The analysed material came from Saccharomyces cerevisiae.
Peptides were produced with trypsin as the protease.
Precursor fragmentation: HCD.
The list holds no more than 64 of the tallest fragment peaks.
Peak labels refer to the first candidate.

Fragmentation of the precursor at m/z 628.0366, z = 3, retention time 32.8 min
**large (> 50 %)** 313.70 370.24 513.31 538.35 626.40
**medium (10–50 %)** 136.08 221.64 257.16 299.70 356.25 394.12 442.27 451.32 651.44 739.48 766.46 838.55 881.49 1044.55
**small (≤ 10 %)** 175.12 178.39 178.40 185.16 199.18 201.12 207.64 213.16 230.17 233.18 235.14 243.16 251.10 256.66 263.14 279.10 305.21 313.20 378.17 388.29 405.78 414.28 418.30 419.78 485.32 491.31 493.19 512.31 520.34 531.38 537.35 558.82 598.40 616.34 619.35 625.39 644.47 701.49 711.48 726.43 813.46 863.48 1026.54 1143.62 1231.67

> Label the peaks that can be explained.
- 451.32: y1
- 538.35: y2
- 651.44: y3
- 766.46: y4
- 881.49: y5
- 1044.55: y6
- 1143.62: y7
- 442.27: b1
- 221.64: b1^2+
- 513.31: b2
- 257.16: b2^2+
- 626.40: b3
- 313.70: b3^2+
- 739.48: b4
- 370.24: b4^2+
- 838.55: b5
- 419.78: b5^2+
- 558.82: b7^2+
- 1231.67: b8
- 616.34: b8^2+
- 520.34: y2-H2O
- 863.48: y5-H2O
- 1026.54: y6-H2O
- 414.28: a1
- 485.32: a2
- 598.40: a3
- 711.48: a4
- 185.16: IV-CO internal
- 201.12: LS internal
- 213.16: IV internal
- 235.14: VY-CO internal
- 251.10: YD-CO internal
- 263.14: VY internal
- 279.10: YD internal
- 378.17: VYD internal
- 394.12: YDD internal
- 493.19: VYDD internal
- 136.08: Imm-Y
- 305.21: tag ion

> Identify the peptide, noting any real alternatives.
(tmtpro)-HALIVYDDLSK(tmtpro) (firm)

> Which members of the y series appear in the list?
y1, y2, y3, y4, y5, y6 and y7.

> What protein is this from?
ATP synthase subunit alpha, mitochondrial (ATP1, P07251), residues 300 to 310.

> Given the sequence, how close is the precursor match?
With a calculated m/z of 628.0358, the error comes to +1.2 ppm.